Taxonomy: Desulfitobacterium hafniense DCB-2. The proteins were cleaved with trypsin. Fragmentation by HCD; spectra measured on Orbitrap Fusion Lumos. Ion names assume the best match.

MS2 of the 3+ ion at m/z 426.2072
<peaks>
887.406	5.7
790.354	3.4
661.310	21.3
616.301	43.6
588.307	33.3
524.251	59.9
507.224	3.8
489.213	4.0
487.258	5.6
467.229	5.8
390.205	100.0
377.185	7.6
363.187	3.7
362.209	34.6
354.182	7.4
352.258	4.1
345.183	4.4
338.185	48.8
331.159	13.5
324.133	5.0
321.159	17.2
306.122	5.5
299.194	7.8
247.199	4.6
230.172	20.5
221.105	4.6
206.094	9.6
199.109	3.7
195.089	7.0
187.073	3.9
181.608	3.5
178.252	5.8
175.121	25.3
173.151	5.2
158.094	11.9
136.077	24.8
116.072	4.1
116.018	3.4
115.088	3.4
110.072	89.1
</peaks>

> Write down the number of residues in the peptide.
8 residues.

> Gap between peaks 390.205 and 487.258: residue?
The interval measures 97.053 and matches proline (P), residue mass 97.053.

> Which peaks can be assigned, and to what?
imm(H) (110.072); imm(Y) (136.077); y1-NH3 (158.094); y1 (175.121); internal GE (187.073); internal HG (195.089); tag ion (230.172); internal EHG-H2O (306.122); y2-NH3 (321.159); internal EHG (324.133); y5++ (331.159); y2 (338.185); a1 (362.209); b4++ (377.185); b1 (390.205); y3 (467.229); b2 (487.258); y4-NH3 (507.224); y4 (524.251); a3 (588.307); b3 (616.301); y5 (661.310); y6 (790.354); y7 (887.406)

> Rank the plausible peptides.
(+229.16)-C(+57.02)PEHGEYR
Certainty: confident, 99%

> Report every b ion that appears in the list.
b1, b2, b3 and b4.

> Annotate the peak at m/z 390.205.
Assignment for m/z 390.205: b1, i.e. the first residue (C), charge 1+.

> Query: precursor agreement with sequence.
The theoretical m/z is 426.2029, which gives an error of +10.1 ppm.

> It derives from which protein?
Radical SAM domain protein (Dhaf_3141, B8G0A3), residues 37 to 44.